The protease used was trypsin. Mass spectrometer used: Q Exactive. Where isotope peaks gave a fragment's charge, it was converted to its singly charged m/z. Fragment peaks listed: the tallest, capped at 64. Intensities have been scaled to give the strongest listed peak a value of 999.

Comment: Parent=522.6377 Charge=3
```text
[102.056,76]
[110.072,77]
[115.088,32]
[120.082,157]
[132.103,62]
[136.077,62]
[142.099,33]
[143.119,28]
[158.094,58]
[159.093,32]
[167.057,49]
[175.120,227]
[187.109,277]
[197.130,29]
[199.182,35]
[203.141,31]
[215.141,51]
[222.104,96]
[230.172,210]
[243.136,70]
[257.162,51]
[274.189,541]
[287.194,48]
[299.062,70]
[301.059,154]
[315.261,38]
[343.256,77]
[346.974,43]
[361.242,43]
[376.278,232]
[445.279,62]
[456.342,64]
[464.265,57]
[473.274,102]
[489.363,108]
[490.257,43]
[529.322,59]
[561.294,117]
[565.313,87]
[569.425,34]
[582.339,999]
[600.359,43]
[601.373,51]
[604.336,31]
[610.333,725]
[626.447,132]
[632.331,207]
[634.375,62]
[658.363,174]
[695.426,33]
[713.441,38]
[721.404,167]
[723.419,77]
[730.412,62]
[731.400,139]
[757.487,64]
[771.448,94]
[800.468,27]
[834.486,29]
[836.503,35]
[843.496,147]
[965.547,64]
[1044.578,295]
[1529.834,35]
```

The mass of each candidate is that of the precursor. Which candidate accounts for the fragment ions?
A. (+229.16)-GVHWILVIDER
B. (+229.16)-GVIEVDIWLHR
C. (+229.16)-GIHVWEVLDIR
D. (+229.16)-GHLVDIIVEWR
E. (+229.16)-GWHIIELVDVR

Candidate E. The b and y ions that match come to 2 for A, 2 for B, 3 for C, 2 for D and 11 for E.

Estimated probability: 99%
Interpreted peaks: 175.120 is y1 +R, 274.189 is y2 +V, 601.373 is y5 +LVD, 730.412 is y6 +E, 843.496 is y7 +I, 287.194 is b1 +(+229.16)-G, 473.274 is b2 +W, 610.333 is b3 +H, 723.419 is b4 +I, 836.503 is b5 +I, 965.547 is b6 +E, 158.094 is y1-17, 257.162 is y2-17, 445.279 is a2, 582.339 is a3, 695.426 is a4, 215.141 is internal-IE-28, 243.136 is internal-IE, 102.056 is Imm-E, 110.072 is Imm-H, 159.093 is Imm-W, 230.172 is cleaved tag